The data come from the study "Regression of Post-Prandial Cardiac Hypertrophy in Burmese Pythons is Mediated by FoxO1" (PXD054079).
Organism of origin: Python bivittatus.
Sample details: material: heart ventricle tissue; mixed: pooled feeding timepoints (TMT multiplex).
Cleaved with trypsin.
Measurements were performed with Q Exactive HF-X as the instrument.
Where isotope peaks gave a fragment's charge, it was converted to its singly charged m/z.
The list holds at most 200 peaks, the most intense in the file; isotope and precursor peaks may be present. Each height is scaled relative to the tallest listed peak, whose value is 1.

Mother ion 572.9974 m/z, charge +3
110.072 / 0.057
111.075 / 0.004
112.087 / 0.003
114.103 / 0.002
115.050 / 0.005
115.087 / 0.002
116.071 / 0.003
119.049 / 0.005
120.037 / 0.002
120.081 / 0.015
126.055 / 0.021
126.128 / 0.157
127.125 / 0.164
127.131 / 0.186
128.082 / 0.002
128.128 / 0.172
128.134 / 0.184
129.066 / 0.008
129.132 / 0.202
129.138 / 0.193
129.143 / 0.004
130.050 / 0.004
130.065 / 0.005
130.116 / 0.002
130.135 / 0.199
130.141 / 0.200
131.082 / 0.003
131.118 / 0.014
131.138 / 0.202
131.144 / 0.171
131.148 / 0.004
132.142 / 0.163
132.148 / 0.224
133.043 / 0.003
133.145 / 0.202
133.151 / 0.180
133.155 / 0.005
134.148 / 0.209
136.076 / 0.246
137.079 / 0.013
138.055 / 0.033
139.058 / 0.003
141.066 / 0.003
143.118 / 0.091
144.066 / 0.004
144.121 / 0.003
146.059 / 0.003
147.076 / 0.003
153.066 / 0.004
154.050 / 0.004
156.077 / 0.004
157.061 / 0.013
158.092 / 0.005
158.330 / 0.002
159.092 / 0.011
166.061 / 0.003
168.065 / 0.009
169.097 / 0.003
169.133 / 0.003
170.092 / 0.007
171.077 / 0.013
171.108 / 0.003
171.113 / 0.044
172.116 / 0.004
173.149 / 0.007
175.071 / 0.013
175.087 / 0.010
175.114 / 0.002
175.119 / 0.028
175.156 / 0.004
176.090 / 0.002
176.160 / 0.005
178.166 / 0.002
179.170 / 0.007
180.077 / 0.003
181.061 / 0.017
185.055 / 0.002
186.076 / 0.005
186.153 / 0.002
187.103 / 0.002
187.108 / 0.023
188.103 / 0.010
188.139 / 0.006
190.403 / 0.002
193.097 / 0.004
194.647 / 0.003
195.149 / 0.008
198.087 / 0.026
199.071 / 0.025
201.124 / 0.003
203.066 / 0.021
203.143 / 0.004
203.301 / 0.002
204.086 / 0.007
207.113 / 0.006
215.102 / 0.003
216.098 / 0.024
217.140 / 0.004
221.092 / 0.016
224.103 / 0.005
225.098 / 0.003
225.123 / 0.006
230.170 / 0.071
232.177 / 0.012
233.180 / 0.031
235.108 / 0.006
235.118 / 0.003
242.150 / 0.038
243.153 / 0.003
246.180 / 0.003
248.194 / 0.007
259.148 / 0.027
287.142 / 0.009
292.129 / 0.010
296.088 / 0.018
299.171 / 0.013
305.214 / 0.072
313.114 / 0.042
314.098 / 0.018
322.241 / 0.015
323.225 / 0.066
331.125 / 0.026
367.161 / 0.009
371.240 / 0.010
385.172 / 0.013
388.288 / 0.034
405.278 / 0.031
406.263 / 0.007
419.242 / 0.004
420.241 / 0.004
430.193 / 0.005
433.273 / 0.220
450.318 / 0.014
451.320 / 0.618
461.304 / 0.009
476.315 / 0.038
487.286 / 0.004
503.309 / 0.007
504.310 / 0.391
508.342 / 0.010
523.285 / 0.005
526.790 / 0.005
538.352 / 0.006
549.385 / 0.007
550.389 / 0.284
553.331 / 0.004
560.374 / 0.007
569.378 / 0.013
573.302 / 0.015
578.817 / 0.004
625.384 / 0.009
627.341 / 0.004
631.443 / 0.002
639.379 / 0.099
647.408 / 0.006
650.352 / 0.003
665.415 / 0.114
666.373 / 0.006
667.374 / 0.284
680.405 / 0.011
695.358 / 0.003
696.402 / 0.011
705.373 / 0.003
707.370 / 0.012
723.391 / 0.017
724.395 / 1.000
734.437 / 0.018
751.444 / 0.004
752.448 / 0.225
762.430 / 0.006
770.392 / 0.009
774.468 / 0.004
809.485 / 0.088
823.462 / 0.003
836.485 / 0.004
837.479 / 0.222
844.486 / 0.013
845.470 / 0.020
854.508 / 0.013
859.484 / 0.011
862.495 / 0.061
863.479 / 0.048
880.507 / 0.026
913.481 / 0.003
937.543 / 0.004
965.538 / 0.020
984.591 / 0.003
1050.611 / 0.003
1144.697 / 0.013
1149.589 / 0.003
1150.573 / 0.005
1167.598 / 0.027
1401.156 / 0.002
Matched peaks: 451.32 y1, 550.39 y2, 665.42 y3, 752.45 y4, 880.51 y5, 1050.61 y7, 433.27 b1, 504.31 b2, 667.37 b3, 724.40 b4, 837.48 b5, 965.54 b6, 1167.60 b8, 647.41 y3-H2O, 734.44 y4-H2O, 862.50 y5-H2O, 863.48 y5-NH3, 487.29 b2-NH3, 650.35 b3-NH3, 707.37 b4-NH3, 1149.59 b8-H2O, 1150.57 b8-NH3, 405.28 a1, 476.32 a2, 639.38 a3, 696.40 a4, 809.49 a5, 937.54 a6, 143.12 GL-CO internal, 171.11 GL internal, 175.07 SD-CO internal, 185.06 SD-H2O internal, 187.11 DV-CO internal, 188.10 QS-CO internal, 193.10 YG-CO internal, 198.09 QS-H2O internal, 203.07 SD internal, 207.11 AY-CO internal, 215.10 DV internal, 216.10 QS internal, 221.09 YG internal, 235.11 AY internal, 242.15 LQ internal, 292.13 AYG internal, 299.17 GLQ internal, 313.11 QSD-H2O internal, 331.13 QSD internal, 430.19 QSDV internal, 136.08 immonium Y, 305.21 intact tag, 126.13 reporter ion, 127.13 reporter ion, 127.13 reporter ion, 128.13 reporter ion, 128.13 reporter ion, 129.13 reporter ion, 129.14 reporter ion, 129.14 reporter ion, 130.14 reporter ion, 130.14 reporter ion, 131.14 reporter ion, 131.14 reporter ion, 131.15 reporter ion, 132.14 reporter ion, 132.15 reporter ion, 133.15 reporter ion, 133.15 reporter ion, 133.16 reporter ion, 134.15 reporter ion, 137.08 immonium Y M+1, 144.12 GL-CO internal M+1, 172.12 GL internal M+1, 243.15 LQ internal M+1
Top hit: (+304.21)-QAYGLQSDVK(+304.21), 0.99
Modified residues: a TMTpro tag on the N-terminus and a TMTpro tag on K10
Formula: C64[13C]14H127N15[15N]4O23
Precursor mass error: +0.0 ppm
Explained intensity: 88%
Backbone bonds with an ion: 9 of 9
Protein match: Nebulin-related-anchoring protein (NRAP, A0A9F2R2M4)
Location: 1055-1064
Species: Python bivittatus
Neutral mass: 1715.970 Da
Stretches of unproven order: none